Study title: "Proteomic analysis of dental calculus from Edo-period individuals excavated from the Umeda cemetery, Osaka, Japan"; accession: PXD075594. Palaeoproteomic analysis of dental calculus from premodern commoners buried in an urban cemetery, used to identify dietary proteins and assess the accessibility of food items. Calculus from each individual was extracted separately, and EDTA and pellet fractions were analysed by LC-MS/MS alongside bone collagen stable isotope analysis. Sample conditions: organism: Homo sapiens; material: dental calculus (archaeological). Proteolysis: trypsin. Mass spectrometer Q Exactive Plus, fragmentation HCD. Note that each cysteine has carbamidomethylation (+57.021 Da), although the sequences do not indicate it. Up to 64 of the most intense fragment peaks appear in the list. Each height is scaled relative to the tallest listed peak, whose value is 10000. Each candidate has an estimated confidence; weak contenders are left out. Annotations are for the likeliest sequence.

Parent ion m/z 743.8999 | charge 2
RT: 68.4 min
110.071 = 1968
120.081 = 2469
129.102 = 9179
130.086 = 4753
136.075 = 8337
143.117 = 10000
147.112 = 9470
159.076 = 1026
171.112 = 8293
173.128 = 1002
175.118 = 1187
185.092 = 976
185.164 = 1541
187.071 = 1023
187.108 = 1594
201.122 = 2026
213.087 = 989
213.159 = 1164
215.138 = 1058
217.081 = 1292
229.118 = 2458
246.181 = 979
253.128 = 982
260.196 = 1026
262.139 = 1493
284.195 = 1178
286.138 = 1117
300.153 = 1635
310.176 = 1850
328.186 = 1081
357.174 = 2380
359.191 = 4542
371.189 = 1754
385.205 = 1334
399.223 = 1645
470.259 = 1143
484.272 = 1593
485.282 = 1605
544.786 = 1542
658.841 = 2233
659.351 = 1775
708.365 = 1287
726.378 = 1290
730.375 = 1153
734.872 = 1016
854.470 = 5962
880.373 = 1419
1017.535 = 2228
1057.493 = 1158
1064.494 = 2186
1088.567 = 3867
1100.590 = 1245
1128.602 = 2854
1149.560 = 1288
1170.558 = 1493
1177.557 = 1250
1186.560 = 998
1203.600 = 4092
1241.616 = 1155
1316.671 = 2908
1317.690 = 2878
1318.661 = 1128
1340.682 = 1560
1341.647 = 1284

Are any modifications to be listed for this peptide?
Modifications to report: none.

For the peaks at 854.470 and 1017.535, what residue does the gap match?
The gap amounts to 163.065; the matching residue is tyrosine (Y) at residue mass 163.063.

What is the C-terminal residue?
Lysine (K)

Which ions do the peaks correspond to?
y1 +K (147.112); y2 +D (262.139); y3 +P (359.191); y7 (854.470); y8 +Y (1017.535); y9 +A (1088.567); y9++ (544.786); y10 +D (1203.600); y11 +L (1316.671); y11++ (658.841); b2 +AV (171.112); b3 +L (284.195); b4 +D (399.223); b5 +A (470.259); b7 +YP (730.375); b10 +RIE (1128.602); b12 +PD (1340.682); y1-H2O (129.102); y1-NH3 (130.086); y10-NH3 (1186.560); a2 (143.117); int. DA-CO (159.076); int. PD-CO (185.092); int. VL-CO (185.164); int. DA (187.071); int. LD-CO (201.122); int. PD (213.087); int. VL (213.159); int. LD (229.118); int. LDA (300.153); int. VLD (328.186); int. PRIEPD (708.365); immonium Y (136.075)

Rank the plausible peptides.
AVLDAYPRIEPDK, 99%

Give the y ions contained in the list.
y1, y2, y3, y7, y8, y9, y10 and y11.